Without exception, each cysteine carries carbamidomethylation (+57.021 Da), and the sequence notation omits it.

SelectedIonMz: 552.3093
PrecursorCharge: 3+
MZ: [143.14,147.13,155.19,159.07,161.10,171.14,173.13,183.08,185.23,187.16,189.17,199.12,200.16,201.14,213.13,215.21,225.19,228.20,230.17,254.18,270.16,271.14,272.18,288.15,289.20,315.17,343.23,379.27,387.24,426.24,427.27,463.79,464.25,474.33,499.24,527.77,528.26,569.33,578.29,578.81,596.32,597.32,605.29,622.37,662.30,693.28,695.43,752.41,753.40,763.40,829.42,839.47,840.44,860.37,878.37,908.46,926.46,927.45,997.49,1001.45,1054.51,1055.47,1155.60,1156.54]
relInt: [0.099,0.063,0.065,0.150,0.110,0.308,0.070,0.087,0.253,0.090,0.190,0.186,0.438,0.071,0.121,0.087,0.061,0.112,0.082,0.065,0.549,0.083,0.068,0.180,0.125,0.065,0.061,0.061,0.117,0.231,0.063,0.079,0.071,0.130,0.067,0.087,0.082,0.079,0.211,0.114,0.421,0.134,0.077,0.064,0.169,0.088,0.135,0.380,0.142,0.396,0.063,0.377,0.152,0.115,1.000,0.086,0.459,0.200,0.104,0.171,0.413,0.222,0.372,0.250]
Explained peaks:
  147.13 y1
  289.20 y3
  426.24 y4
  596.32 y6
  695.43 y7
  752.41 y8
  839.47 y9
  926.46 y10
  463.79 y10++
  997.49 y11
  499.24 y11++
  1054.51 y12
  527.77 y12++
  1155.60 y13
  578.81 y13++
  189.17 b2
  288.15 b3
  387.24 b4
  200.16 y2-H2O
  908.46 y10-H2O
  569.33 y13-H2O++
  171.14 b2-H2O
  161.10 a2
  270.16 b3-H2O or y5++
  427.27 y4 isotope
  597.32 y6 isotope
  753.40 y8 isotope
  840.44 y9 isotope
  927.45 y10 isotope
  1055.47 y12 isotope
  1156.54 y13 isotope
Match: STVVITGASSGVGLHAAK
Probability correct: 0.99
Modifications: none
Elemental formula: C71H123N21O24
Mass error: +0.7 ppm
Explained intensity: 59%
Bond coverage: 14 of 17
From protein: Protochlorophyllide reductase (Tery_0109, Q11A66)
Residues: 7-24
Species: Trichodesmium erythraeum
Neutral mass: 1653.906 Da

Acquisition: This sample is of Trichodesmium erythraeum IMS101 origin. Sample conditions: strain: IMS101. Cleaved with trypsin. The experiment used Orbitrap Fusion as its mass spectrometer. Low-resolution MS/MS; allow 0.5 m/z on fragment masses.